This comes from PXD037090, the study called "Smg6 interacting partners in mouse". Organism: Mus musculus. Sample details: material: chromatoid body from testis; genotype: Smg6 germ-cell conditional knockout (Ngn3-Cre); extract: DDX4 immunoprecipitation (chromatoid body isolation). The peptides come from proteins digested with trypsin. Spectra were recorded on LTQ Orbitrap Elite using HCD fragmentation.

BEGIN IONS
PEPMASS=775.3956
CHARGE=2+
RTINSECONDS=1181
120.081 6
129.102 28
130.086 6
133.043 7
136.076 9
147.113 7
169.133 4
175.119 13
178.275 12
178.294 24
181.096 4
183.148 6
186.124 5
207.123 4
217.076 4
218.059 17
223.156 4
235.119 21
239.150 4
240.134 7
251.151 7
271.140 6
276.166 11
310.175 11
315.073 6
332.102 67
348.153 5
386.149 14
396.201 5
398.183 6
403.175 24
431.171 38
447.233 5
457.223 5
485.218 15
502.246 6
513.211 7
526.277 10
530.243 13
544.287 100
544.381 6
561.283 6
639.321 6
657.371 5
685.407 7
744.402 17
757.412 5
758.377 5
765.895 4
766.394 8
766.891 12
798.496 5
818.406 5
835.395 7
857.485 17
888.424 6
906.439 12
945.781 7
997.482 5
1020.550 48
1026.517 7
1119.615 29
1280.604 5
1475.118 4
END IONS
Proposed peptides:
#1 C(+57.02)GNVVYISIPHYK, 0.99
Molecular formula: C71H108N18O19S
Monoisotopic mass: 1548.7759 Da
Mass error: +0.5 ppm
Share of listed intensity explained: 68%
Backbone bonds with an ion: 11 of 12
Precursor neutral mass: 1548.777 Da
Assignments:
147.113 → y1
310.175 → y2
447.233 → y3
544.287 → y4
657.371 → y5
744.402 → y6
857.485 → y7
1020.550 → y8
1119.615 → y9
218.059 → b2
332.102 → b3
431.171 → b4
530.243 → b5
129.102 → y1-H2O
130.086 → y1-NH3
526.277 → y4-H2O
315.073 → b3-NH3
513.211 → b5-NH3
133.043 → a1
403.175 → a4
502.246 → a5
766.394 → prec-H2O^2
207.123 → PH-CO internal
235.119 → PH internal
271.140 → GNV internal
398.183 → PHY internal
136.076 → immonium Y
766.891 → prec-H2O^2 iso1